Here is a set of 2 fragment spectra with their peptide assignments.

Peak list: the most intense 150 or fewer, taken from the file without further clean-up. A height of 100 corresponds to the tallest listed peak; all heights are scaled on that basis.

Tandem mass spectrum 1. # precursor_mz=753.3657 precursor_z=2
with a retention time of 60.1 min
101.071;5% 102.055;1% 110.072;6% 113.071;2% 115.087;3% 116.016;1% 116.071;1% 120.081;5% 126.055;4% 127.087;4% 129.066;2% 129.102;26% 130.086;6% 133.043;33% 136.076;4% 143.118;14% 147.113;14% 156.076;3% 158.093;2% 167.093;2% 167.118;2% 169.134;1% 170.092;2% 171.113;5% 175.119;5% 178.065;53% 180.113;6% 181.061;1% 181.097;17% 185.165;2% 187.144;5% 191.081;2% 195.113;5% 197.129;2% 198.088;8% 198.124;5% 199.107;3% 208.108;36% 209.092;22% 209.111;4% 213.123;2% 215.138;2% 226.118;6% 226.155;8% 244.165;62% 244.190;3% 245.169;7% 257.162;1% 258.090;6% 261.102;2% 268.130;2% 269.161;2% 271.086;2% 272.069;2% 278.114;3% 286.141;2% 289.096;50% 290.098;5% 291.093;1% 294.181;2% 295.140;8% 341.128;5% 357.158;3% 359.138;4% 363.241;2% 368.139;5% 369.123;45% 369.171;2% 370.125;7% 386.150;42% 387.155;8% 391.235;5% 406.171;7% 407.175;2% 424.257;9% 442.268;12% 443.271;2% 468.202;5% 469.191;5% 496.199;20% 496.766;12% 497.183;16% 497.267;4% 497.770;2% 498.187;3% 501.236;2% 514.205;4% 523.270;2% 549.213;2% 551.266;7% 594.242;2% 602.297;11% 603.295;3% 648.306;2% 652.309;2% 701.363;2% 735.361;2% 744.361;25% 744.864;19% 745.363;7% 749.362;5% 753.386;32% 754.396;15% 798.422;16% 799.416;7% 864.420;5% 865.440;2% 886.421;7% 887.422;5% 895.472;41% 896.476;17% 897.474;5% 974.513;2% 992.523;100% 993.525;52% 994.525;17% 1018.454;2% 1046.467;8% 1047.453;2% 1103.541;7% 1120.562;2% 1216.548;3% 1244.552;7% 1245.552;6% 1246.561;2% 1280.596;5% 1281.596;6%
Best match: QPC(+57.02)QPPPVC(+57.02)PTPK (99%)
Mods: carbamidomethylation on C3 and carbamidomethylation on C9
Elemental formula: C65H104N18O19S2
Monoisotopic mass: 1504.7167 Da
Order taken from the database: Q1-P2, P10-T11
Peak labels: y1+ at 147.113, y2+ at 244.165, y4+ at 442.268, y5+ at 602.297, y6+ at 701.363, y7+ at 798.422, y8+ at 895.472, y9+ at 992.523, y9++ at 496.766, b2+ at 226.118, b3+ at 386.150, b4+ at 514.205, y1-H2O+ at 129.102, y1-NH3+ at 130.086, y2-H2O+ at 226.155, y4-H2O+ at 424.257, y9-H2O+ at 974.513, b2-H2O+ at 208.108, b2-NH3+ at 209.092, b3-H2O+ at 368.139, b3-NH3+ at 369.123, b4-H2O+ at 496.199, b4-NH3+ at 497.183, b8-H2O+ at 886.421, b11-H2O+ at 1244.552, a1+ at 101.071, a2+ at 198.124, prec-H2O++ at 744.361, internal PP-CO at 167.118, internal PV-CO at 169.134, internal PT-CO at 171.113, internal PT-H2O at 181.097, internal PP at 195.113, internal PV at 197.129, internal PT at 199.107, internal PC(+57.02) at 258.090, internal C(+57.02)Q-CO at 261.102, internal C(+57.02)Q at 289.096, internal PPV at 294.181, internal C(+57.02)PT-H2O at 341.128, internal PVC(+57.02) at 357.158, internal C(+57.02)PT at 359.138, internal PPPV at 391.235, internal PPPVC(+57.02) at 551.266, internal PPVC(+57.02)PT at 652.309, immonium C(cam) at 133.043, b2-H2O+ iso1 at 209.111, y2+ iso1 at 245.169, internal C(+57.02)Q iso1 at 290.098, b3-NH3+ iso1 at 370.125, b3+ iso1 at 387.155, y4+ iso1 at 443.271, y9++ iso1 at 497.267, y9++ iso2 at 497.770, b4-NH3+ iso1 at 498.187, prec-H2O++ iso1 at 744.864, prec-H2O++ iso2 at 745.363, b8-H2O+ iso1 at 887.422, y8+ iso1 at 896.476, y8+ iso2 at 897.474, y9+ iso1 at 993.525, y9+ iso2 at 994.525, b11-H2O+ iso1 at 1245.552, b11-H2O+ iso2 at 1246.561

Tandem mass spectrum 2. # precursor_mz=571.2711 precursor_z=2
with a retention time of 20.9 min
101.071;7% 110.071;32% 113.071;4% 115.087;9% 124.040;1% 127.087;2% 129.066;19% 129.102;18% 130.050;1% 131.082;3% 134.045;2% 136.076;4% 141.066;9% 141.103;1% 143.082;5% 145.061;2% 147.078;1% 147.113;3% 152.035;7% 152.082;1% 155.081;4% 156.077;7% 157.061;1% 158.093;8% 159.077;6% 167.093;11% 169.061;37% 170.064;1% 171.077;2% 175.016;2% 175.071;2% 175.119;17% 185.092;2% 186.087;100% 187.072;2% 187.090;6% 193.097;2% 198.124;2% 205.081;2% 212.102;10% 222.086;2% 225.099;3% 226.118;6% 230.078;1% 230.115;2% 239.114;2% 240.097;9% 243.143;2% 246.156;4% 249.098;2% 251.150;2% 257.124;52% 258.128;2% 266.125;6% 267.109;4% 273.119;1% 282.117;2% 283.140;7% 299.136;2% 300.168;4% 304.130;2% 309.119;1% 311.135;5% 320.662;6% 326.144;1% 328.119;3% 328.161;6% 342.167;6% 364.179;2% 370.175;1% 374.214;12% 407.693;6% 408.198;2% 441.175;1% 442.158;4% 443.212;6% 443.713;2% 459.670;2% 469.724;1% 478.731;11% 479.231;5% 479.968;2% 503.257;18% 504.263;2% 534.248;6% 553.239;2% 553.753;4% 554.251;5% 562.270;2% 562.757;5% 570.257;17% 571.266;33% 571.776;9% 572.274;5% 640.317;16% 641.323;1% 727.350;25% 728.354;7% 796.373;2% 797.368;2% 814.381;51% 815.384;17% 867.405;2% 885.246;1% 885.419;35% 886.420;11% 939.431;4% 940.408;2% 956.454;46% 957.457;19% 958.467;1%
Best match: GQAASSHEQAR (99%)
Mods: none
Elemental formula: C44H72N18O18
Monoisotopic mass: 1140.5272 Da
Order taken from the database: G1-Q2
Peak labels: y1+ at 175.119, y2+ at 246.156, y3+ at 374.214, y4+ at 503.257, y5+ at 640.317, y5++ at 320.662, y6+ at 727.350, y6++ at 364.179, y7+ at 814.381, y7++ at 407.693, y8+ at 885.419, y8++ at 443.212, y9+ at 956.454, y9++ at 478.731, b2+ at 186.087, b3+ at 257.124, b4+ at 328.161, y7-H2O+ at 796.373, y8-H2O+ at 867.405, y9-NH3+ at 939.431, y9-H2O++ at 469.724, y10-NH3++ at 534.248, b2-NH3+ at 169.061, b3-H2O+ at 239.114, b3-NH3+ at 240.097, b4-NH3+ at 311.135, a2+ at 158.093, a4+ at 300.168, prec-H2O++ at 562.270, prec-NH3++ at 562.757, internal AA-CO at 115.087, internal AS-CO at 131.082, internal AS-H2O at 141.066, internal AA at 143.082, internal SS-CO at 147.078, internal SS-H2O at 157.061, internal AS at 159.077, internal SS at 175.071, internal AAS-H2O at 212.102, internal SH at 225.099, internal AAS at 230.115, internal HE-H2O at 249.098, internal HE at 267.109, internal SSHE at 441.175, immonium Q at 101.071, immonium H at 110.071, b2-NH3+ iso1 at 170.064, b2+ iso1 at 187.090, b3+ iso1 at 258.128, y7++ iso1 at 408.198, y8++ iso1 at 443.713, y9++ iso1 at 479.231, y4+ iso1 at 504.263, y5+ iso1 at 641.323, y6+ iso1 at 728.354, y7+ iso1 at 815.384, y8+ iso1 at 886.420, y9+ iso1 at 957.457, y9+ iso2 at 958.467

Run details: The origin of the sample is Homo sapiens. Sample conditions: material: skin stratum corneum (tape strip); clinical group: actinic keratosis lesion. Protease for the digest: trypsin. Instrument: Q Exactive (fragmentation by HCD).